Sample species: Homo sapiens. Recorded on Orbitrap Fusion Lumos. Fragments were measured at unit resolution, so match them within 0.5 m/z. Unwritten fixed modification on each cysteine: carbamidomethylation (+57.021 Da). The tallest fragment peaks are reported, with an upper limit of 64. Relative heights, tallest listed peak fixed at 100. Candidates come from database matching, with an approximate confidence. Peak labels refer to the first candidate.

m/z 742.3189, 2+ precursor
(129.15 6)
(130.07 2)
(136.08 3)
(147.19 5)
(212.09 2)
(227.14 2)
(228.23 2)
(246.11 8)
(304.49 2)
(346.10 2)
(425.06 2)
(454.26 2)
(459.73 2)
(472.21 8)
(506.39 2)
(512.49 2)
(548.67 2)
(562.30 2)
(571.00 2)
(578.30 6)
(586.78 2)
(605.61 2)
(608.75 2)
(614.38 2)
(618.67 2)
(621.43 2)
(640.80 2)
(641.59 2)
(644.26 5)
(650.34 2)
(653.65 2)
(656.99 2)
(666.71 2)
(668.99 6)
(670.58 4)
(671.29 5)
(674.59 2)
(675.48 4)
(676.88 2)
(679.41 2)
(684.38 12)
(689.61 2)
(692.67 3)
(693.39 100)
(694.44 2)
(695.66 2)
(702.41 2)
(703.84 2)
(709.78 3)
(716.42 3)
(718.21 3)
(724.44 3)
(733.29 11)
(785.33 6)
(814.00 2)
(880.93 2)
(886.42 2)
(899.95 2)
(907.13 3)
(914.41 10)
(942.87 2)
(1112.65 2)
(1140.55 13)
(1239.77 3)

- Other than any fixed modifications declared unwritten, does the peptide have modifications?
  Yes, record phosphorylation on S7.

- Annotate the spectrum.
  147.19 → y1 +K
246.11 → y2 +V
472.21 → y4 +PE
716.42 → b6
129.15 → y1-H2O
578.30 → y10-H3PO4 2+
785.33 → b7-H3PO4
914.41 → b8-H3PO4
506.39 → b9-H3PO4 2+
1140.55 → b10-H3PO4
1239.77 → b11-H3PO4
693.39 → precursor-H3PO4 2+
733.29 → precursor-H2O 2+

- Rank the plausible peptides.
  TEAREES(ph)EPEVK - almost certain

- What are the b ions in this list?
  b6.

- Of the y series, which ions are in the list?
  y1, y2 and y4.

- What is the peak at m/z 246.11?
  m/z 246.11 is assigned as y2, that is, the last 2 residues (VK), charge 1+.